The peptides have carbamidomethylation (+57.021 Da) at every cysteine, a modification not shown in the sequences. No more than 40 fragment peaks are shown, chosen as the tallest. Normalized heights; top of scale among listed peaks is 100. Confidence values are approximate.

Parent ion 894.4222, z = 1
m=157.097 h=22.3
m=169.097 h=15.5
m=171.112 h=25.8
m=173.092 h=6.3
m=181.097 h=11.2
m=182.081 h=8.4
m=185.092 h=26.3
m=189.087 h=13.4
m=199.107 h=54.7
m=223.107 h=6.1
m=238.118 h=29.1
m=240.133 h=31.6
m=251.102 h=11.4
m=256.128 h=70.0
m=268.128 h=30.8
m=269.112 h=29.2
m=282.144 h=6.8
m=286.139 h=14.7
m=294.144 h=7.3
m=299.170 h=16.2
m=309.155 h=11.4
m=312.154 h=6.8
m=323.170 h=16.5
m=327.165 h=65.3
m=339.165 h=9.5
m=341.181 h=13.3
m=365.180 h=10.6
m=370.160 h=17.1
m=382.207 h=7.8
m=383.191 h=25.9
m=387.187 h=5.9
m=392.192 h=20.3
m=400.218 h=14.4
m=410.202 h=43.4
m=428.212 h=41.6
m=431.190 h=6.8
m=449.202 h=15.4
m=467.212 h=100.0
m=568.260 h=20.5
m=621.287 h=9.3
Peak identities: y1 +Y at 182.081, y2 +S at 269.112, y3 +T at 370.160, y4 +P at 467.212, y5 +T at 568.260, b2 +SP at 185.092, b3 +A at 256.128, b4 +A at 327.165, b5 +T at 428.212, y2-H2O at 251.102, y4-H2O at 449.202, y6-H2O at 621.287, b4-H2O at 309.155, b5-H2O at 410.202, a2 at 157.097, a4 at 299.170, a5 at 400.218, internal-PA at 169.097, internal-TP-CO at 171.112, internal-AT at 173.092, internal-TP-H2O at 181.097, internal-TS at 189.087, internal-TP at 199.107, internal-PAA at 240.133, internal-PTS-H2O at 268.128, internal-PTS at 286.139, internal-PAAT at 341.181, internal-TPTS at 387.187
Putative peptide: SPAATPTSY (confidence 0.99)
Modifications: none
Monoisotopic mass: 893.4131 Da
Mass error: +2.1 ppm
Intensity explained: 83%
Bonds covered: 7 of 8
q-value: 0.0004

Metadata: Sample details: organism: Homo sapiens infected with Mycobacterium bovis BCG; strain: THP-1; material: macrophage-like cells (PMA-differentiated); treatment: infection with BCG-GFP; extract: HLA class I-bound peptides (W6/32 immunoprecipitation); fraction: pooled odd HPLC fractions. Protease digestion: not performed. Instrument for these spectra: Orbitrap Fusion Lumos.